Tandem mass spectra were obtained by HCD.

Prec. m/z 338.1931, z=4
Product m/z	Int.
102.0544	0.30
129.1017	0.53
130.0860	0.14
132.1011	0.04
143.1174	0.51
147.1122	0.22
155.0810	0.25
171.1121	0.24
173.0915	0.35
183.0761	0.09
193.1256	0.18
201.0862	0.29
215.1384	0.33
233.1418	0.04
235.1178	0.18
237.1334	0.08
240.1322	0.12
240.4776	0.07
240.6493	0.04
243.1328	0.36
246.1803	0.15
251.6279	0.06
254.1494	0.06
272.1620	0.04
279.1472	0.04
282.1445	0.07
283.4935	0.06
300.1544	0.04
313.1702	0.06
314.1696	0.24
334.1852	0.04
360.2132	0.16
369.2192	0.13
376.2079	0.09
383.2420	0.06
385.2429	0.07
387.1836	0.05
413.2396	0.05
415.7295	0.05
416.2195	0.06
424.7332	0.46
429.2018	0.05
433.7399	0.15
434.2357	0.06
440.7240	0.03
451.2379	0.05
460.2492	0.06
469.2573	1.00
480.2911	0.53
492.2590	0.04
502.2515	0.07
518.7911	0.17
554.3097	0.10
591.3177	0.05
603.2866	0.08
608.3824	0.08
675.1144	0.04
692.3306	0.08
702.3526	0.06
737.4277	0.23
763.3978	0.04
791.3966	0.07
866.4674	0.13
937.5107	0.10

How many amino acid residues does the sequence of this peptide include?
Number of residues: 12.

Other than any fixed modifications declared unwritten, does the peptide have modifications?
Modifications to report: none.

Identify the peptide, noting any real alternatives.
LEAVAEEKPHVK
Estimated confidence: fairly high

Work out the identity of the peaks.
* 147.1122 = y1+
* 246.1803 = y2+
* 383.2420 = y3+
* 480.2911 = y4+
* 240.6493 = y4++
* 608.3824 = y5+
* 737.4277 = y6+
* 369.2192 = y6++
* 866.4674 = y7+
* 433.7399 = y7++
* 937.5107 = y8+
* 469.2573 = y8++
* 313.1702 = y8+++
* 518.7911 = y9++
* 554.3097 = y10++
* 243.1328 = b2+
* 314.1696 = b3+
* 413.2396 = b4+
* 129.1017 = y1-H2O+
* 130.0860 = y1-NH3+
* 360.2132 = y6-H2O++
* 424.7332 = y7-H2O++
* 460.2492 = y8-H2O++
* 215.1384 = a2+
* 385.2429 = a4+
* 143.1174 = internal-AV-CO
* 171.1121 = internal-AV
* 173.0915 = internal-EA-CO
* 183.0761 = internal-EA-H2O
* 201.0862 = internal-EA
* 235.1178 = internal-PH
* 237.1334 = internal-HV
* 282.1445 = internal-EAV-H2O
* 300.1544 = internal-EAV
* 334.1852 = internal-PHV
* 387.1836 = internal-EEK
* 102.0544 = imm. E

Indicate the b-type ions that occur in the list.
b2, b3 and b4.

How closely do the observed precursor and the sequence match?
Theoretical m/z = 338.1910, thus error = +6.1 ppm.

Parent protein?
Myosin light chain kinase, smooth muscle (MYLK, Q15746), residues 1797 to 1808.